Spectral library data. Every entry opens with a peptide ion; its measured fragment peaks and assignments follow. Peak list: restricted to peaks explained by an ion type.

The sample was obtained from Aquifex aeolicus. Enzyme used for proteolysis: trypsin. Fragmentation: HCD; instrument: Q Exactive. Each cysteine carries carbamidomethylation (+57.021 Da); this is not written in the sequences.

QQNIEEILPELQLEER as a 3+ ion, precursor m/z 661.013
175.119=8 (y(1))
199.107=7 (int. PE-CO)
199.180=8 (int. IL-CO)
200.186=2 (int. IL-CO M+1)
227.102=14 (int. PE)
227.175=5 (int. IL)
240.100=2 (b(2)-NH3)
242.149=3 (int. LQ)
257.124=2 (b(2))
259.091=3 (int. EE)
304.161=6 (y(2))
340.185=5 (int. LPE)
354.138=5 (b(3)-NH3)
371.170=2 (b(3))
372.175=4 (int. IEE)
433.204=5 (y(3))
466.237=2 (b(4)-H2O)
467.224=8 (b(4)-NH3)
468.241=4 (int. PELQ)
484.248=5 (b(4))
486.217=2 (int. NIEE)
498.259=2 (y(8)-H2O++)
507.266=32 (y(8)++)
546.289=8 (y(4))
563.810=2 (y(9)++)
581.325=2 (int. PELQL)
595.283=3 (b(5)-H2O)
596.269=5 (b(5)-NH3)
613.297=5 (b(5))
656.340=3 (y(5)-H2O)
657.325=2 (y(5)-NH3)
674.347=13 (y(5))
724.325=8 (b(6)-H2O)
725.313=9 (b(6)-NH3)
742.335=28 (b(6))
787.430=24 (y(6))
827.423=3 (a(7))
837.408=8 (b(7)-H2O)
838.398=8 (b(7)-NH3)
855.419=14 (b(7))
916.472=13 (y(7))
951.481=2 (b(8)-NH3)
968.506=3 (b(8))
995.512=2 (y(8)-H2O)
996.505=4 (y(8)-NH3)
1013.524=100 (y(8))
1126.609=3 (y(9))
Estimated probability: 0.99